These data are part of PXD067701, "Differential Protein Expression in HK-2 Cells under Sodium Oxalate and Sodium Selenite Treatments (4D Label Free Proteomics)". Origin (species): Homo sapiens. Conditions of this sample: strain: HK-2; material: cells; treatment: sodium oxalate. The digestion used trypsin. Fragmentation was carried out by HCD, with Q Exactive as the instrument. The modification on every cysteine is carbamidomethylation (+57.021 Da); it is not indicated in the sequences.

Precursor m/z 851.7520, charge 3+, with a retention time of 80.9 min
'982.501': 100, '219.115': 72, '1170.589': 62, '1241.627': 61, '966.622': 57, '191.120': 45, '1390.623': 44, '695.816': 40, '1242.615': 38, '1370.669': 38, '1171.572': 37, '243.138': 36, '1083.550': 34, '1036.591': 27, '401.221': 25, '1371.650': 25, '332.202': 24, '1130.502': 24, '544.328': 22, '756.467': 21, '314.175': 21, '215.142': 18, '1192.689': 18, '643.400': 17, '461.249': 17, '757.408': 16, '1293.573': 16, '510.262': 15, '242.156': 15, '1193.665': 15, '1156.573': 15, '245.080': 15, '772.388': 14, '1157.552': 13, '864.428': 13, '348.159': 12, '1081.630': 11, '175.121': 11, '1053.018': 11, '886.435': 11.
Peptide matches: {"LQCSLDAHEICLQDIQLDPER": 0.60}
Matched peaks:
'982.501': 100 <none>, '219.115': 72 <none>, '1170.589': 62 <none>, '1241.627': 61 <none>, '966.622': 57 <none>, '191.120': 45 <none>, '1390.623': 44 <none>, '695.816': 40 <none>, '1242.615': 38 <none>, '1370.669': 38 <none>, '1171.572': 37 <none>, '243.138': 36 <none>, '1083.550': 34 <none>, '1036.591': 27 <none>, '401.221': 25 <y_3>, '1371.650': 25 <none>, '332.202': 24 <none>, '1130.502': 24 <none>, '544.328': 22 <none>, '756.467': 21 <none>, '314.175': 21 <none>, '215.142': 18 <none>, '1192.689': 18 <none>, '643.400': 17 <none>, '461.249': 17 <none>, '757.408': 16 <none>, '1293.573': 16 <none>, '510.262': 15 <none>, '242.156': 15 <none>, '1193.665': 15 <none>, '1156.573': 15 <none>, '245.080': 15 <none>, '772.388': 14 <none>, '1157.552': 13 <none>, '864.428': 13 <none>, '348.159': 12 <none>, '1081.630': 11 <none>, '175.121': 11 <y_1>, '1053.018': 11 <none>, '886.435': 11 <none>.